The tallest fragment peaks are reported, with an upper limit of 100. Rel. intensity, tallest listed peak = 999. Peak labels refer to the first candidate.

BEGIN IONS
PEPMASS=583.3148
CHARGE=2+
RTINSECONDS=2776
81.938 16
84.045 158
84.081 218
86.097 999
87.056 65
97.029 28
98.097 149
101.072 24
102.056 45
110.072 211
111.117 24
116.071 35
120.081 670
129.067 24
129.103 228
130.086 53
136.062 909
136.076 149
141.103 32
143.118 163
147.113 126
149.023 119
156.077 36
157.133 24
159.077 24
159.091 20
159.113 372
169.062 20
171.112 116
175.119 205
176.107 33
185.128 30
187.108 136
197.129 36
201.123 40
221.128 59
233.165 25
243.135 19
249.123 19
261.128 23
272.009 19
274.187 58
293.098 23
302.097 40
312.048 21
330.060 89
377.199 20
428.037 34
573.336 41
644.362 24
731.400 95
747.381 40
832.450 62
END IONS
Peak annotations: 175.119 [y1], 274.187 [y2], 573.336 [y5], 644.362 [y6], 731.400 [y7], 832.450 [y8], 187.108 [b2], 159.113 [a2], 101.072 [internal AG-CO], 129.067 [internal AG], 143.118 [internal GL-CO], 159.077 [internal SA], 171.112 [internal GL], 221.128 [internal FT-CO], 243.135 [internal LE], 249.123 [internal FT], 84.045 [imm. E-H2O], 86.097 [imm. L/I], 102.056 [imm. E], 120.081 [imm. F]
Proposed peptide: SVFTSAGLEVR - 0.99
PTMs: none
Chemical formula: C51H84N14O17
Precursor mass error: +1.0 ppm
Matched intensity: 53%
Cleavages seen: 7 of 10
Observed mass: 1164.615 Da
Order not fixed by the main ion series: S1-V2, G7-E9

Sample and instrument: Proteins were digested with trypsin.